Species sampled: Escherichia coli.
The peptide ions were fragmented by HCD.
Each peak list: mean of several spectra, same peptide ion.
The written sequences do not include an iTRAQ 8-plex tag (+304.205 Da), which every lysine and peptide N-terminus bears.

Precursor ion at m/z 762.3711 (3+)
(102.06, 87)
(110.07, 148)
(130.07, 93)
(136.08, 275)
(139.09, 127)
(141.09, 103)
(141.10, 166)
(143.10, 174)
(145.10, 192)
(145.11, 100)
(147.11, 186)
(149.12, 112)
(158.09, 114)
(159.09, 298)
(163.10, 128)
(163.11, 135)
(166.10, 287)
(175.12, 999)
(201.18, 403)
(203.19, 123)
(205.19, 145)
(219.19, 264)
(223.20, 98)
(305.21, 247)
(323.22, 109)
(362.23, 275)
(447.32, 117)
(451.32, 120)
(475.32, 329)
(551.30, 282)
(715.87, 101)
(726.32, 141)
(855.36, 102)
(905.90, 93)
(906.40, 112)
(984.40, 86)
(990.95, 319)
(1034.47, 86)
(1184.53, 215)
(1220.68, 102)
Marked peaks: 175.12: y1, 726.32: y5, 855.36: y6, 984.40: y7, 1184.53: y9, 905.90: y14^2, 362.23: b1, 475.32: b2, 551.30: b7^2, 715.87: b10^2, 158.09: y1-NH3, 447.32: a2, 102.06: imm(E), 136.08: imm(Y), 159.09: imm(W), 305.21: whole tag, 906.40: y14^2 iso1
Suggested sequence: GLPEREDSLEESYWDR (probable)
Molecular formula: C92[13C]7H149N26[15N]O35
Calculated mass: 2284.0915 Da
Protein: Guanosine-inosine kinase (gsk, P0AEW6)
Position in protein: 419-434
Residues whose order the peaks leave open: P3-D7, S8-L9, S12-D15